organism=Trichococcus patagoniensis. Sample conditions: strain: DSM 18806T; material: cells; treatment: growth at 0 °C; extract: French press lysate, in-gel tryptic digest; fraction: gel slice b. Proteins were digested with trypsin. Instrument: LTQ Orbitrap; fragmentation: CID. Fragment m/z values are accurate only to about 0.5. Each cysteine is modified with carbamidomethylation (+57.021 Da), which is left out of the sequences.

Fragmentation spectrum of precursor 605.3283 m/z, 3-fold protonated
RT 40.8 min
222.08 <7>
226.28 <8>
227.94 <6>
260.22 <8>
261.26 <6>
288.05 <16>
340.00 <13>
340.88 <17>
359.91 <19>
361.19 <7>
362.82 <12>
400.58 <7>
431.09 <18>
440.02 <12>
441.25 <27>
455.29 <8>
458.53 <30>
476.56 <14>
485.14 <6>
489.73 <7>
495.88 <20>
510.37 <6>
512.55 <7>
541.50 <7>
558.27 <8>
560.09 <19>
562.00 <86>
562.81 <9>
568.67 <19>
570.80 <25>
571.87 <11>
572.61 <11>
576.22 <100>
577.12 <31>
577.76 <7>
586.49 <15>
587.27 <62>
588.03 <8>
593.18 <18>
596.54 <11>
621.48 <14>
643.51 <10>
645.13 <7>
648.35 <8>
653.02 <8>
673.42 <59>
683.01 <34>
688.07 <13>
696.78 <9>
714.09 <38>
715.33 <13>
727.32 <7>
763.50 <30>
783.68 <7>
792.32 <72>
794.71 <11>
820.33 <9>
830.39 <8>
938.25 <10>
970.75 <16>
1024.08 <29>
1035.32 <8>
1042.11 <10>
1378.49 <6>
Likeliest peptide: VIGQEEAVESVTNAVLR (confidence 90%)
Modifications: none | Calculated monoisotopic mass: 1812.9581 Da | Intensity explained: 17% | Bond coverage: 7 of 16 | Protein's organism: Trichococcus patagoniensis | Stretches of unproven order: V1-A7, V8-V11
Labelled peaks: y2 = 288.05, y4-NH3 = 441.25, y4 = 458.53, b5-NH3 = 510.37, y5 = 572.61, y6 = 673.42, b14^2 = 714.09, b7 = 727.32, b16^2 = 820.33